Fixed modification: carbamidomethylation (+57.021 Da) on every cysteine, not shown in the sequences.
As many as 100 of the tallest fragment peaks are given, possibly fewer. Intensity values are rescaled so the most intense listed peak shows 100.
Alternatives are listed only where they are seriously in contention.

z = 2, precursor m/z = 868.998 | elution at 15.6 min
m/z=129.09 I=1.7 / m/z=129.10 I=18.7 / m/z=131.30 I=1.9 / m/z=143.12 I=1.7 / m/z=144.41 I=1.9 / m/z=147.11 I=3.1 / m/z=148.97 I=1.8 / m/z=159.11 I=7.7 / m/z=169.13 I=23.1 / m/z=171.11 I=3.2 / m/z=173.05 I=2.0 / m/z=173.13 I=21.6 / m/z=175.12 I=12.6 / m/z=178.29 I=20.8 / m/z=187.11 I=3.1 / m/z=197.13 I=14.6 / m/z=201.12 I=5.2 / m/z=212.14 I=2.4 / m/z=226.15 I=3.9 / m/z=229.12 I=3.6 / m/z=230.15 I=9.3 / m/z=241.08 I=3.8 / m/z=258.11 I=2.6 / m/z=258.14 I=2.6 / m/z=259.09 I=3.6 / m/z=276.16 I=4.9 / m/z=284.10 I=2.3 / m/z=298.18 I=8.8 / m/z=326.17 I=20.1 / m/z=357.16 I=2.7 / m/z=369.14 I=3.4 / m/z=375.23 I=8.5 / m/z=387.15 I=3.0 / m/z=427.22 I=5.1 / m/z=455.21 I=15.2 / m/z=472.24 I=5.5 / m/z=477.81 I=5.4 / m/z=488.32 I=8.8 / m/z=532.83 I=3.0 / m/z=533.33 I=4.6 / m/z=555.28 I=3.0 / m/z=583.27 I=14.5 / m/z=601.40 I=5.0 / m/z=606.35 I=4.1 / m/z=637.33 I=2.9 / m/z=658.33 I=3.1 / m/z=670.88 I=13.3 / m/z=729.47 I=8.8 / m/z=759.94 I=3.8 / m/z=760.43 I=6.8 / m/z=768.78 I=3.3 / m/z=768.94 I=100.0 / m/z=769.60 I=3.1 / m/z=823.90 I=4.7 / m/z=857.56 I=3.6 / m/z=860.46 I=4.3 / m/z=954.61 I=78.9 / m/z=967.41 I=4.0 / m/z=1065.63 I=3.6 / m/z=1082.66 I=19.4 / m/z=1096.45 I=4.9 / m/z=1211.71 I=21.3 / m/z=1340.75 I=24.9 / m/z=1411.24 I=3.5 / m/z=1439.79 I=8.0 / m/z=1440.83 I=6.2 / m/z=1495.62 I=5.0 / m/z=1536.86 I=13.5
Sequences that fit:
1. SLPVEEQPKQIIVTR (prob. 99%)
Mods: none; Calculated monoisotopic mass: 1735.9832 Da; Explained intensity: 76%; From protein: Pre-mRNA-processing-splicing factor 8 (Prpf8, Q99PV0); Location: 1851-1865; Order not shown by the fragments: S1-L2
Peak annotations:
- y1, 175.12
- y2, 276.16
- y3, 375.23
- y4, 488.32
- y5, 601.40
- y6, 729.47
- y7, 857.56
- y8, 954.61
- y8^2, 477.81
- y9, 1082.66
- y10, 1211.71
- y10^2, 606.35
- y11, 1340.75
- y11^2, 670.88
- y13, 1536.86
- y13^2, 768.94
- b2, 201.12
- b3, 298.18
- y9-NH3, 1065.63
- y9-H2O^2, 532.83
- y9-NH3^2, 533.33
- y13-H2O^2, 759.94
- y13-NH3^2, 760.43
- b6-H2O, 637.33
- a2, 173.13
- internal PV-CO, 169.13
- internal PV, 197.13
- internal PK, 226.15
- internal VE, 229.12
- internal EE-H2O, 241.08
- internal EE, 259.09
- internal PVE, 326.17
- internal EEQ, 387.15
- internal PVEE, 455.21
- internal PVEEQ, 583.27

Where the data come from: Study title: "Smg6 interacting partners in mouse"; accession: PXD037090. The analysed material came from Mus musculus. The sample: material: chromatoid body from testis; genotype: control (Smg6 floxed, Ngn3-Cre negative); extract: DDX4 immunoprecipitation (chromatoid body isolation). Cleavage enzyme: trypsin. Data were collected with HCD fragmentation on LTQ Orbitrap Elite.